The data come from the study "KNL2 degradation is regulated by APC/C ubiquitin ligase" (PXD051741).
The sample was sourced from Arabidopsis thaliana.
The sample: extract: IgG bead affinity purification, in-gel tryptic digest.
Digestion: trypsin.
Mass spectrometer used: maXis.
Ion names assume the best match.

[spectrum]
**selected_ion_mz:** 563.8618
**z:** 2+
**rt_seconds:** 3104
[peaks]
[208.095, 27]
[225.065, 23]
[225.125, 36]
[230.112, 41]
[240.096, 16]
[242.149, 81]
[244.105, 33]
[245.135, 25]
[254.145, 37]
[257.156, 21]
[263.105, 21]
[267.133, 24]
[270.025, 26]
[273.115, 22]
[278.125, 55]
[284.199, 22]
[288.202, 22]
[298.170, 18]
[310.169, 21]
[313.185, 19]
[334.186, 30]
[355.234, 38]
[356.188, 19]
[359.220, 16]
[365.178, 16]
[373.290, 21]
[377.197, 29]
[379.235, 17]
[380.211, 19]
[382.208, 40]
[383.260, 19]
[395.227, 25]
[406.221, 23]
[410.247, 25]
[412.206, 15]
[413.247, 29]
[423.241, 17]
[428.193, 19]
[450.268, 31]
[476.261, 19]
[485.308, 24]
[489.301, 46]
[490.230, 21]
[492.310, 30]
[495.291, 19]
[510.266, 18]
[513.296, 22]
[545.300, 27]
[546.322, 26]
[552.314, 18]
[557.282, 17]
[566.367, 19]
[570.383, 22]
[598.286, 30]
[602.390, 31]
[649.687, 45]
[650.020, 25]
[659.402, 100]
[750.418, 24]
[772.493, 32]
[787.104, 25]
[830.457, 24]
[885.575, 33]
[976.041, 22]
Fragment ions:
| m/z | ion |
|---|---|
| 225.125 | b2-NH3+ |
| 230.112 | GTA internal |
| 242.149 | b2+ |
| 355.234 | b3+ |
| 489.301 | y5+ |
| 602.390 | y6+ |
| 659.402 | y7+ |
| 772.493 | y8+ |
| 885.575 | y9+ |
Suggested sequence: LQILGLGTALK
Match confidence: 99%
Modifications: none
Formula: C52H95N13O14
Calculated mass: 1125.7121 Da
Explained intensity: 25%
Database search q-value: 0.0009
Stretches of unproven order: L1-Q2, G7-K11